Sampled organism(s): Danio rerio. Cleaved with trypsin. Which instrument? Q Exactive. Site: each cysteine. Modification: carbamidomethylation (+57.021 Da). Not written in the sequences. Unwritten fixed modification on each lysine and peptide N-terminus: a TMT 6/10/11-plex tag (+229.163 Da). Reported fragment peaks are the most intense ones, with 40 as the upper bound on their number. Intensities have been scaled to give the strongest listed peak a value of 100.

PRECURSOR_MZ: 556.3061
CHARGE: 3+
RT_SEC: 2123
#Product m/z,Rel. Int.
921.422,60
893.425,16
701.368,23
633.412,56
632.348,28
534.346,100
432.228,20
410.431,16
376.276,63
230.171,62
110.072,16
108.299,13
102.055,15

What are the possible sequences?
DSLSCEIVSAK (confident, 99%)

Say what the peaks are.
* 102.055 = imm(E)
* 230.171 = tag ion
* 376.276 = y1
* 432.228 = b2
* 534.346 = y3
* 632.348 = b4
* 633.412 = y4
* 893.425 = a6
* 921.422 = b6

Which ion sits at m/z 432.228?
The peak at m/z 432.228 belongs to b2, i.e. the first 2 residues (DS), charge 1+.